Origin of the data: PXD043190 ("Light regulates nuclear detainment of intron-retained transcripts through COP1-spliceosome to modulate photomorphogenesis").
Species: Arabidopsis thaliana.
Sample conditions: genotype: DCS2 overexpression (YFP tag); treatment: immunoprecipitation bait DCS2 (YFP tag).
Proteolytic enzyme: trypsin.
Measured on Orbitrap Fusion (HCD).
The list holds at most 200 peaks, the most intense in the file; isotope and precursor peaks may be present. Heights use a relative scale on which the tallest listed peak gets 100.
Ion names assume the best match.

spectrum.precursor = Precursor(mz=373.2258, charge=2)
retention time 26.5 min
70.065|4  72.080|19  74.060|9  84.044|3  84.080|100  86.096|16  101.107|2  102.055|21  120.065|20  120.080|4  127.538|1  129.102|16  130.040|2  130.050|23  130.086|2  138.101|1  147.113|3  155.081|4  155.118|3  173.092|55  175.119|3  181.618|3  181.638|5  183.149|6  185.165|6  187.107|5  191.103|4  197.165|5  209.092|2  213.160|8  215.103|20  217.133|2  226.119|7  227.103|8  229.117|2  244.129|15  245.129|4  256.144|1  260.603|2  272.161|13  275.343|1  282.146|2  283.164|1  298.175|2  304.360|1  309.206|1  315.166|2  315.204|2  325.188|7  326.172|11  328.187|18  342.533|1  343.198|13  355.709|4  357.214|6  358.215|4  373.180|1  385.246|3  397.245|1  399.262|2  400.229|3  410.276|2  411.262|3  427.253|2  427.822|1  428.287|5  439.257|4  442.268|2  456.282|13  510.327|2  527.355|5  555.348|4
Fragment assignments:
120.065,y1
191.103,y2
244.129,b2
343.198,b3
456.282,b4
555.348,b5
102.055,y1-H2O
173.092,y2-H2O
272.161,y3-H2O
385.246,y4-H2O
226.119,b2-H2O
227.103,b2-NH3
325.188,b3-H2O
326.172,b3-NH3
439.257,b4-NH3
101.107,a1
315.204,a3
428.287,a4
527.355,a5
185.165,int VL-CO
187.107,int DV-CO
213.160,int VL
215.103,int DV
328.187,int DVL
427.253,int DVLV
72.080,V immonium
74.060,T immonium
84.080,K-NH3 immonium
86.096,L/I immonium
Best hit: KDVLVAT [95%]
Modified residues: none
Theoretical neutral mass: 744.4382 Da
Precursor neutral mass: 744.437 Da